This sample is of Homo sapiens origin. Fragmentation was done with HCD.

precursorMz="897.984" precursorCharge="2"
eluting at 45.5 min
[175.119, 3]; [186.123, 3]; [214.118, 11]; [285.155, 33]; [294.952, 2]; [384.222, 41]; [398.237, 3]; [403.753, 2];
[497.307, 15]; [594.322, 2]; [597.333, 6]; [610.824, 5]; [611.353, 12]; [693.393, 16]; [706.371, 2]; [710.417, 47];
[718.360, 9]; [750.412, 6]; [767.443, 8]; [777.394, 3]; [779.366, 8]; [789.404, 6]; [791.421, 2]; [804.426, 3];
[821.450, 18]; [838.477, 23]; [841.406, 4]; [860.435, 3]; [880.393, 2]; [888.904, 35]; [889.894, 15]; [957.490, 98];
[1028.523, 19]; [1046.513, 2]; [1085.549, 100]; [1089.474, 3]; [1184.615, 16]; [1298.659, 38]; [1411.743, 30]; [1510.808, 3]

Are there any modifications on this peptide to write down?
No, there is none to report.

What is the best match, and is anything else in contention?
1. NVAVINVGAPAAGMNAAVR, 99%

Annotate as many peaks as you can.
y1 at 175.119; a2 at 186.123; b2 at 214.118; b3 at 285.155; b4 at 384.222; int. AVIN at 398.237; b5 at 497.307; b6-NH3 at 594.322; b6 at 611.353; b7-NH3 at 693.393; y15++ at 706.371; b7 at 710.417; y7 at 718.360; b8-NH3 at 750.412; b8 at 767.443; y8 at 789.404; y17++ at 791.421; b9-NH3 at 821.450; b9 at 838.477; y9 at 860.435; y10 at 957.490; y11 at 1028.523; y12 at 1085.549; y13 at 1184.615; y14 at 1298.659; y15 at 1411.743; y16 at 1510.808

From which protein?
ATP-dependent 6-phosphofructokinase, platelet type (PFKP, Q01813), residues 412 to 430.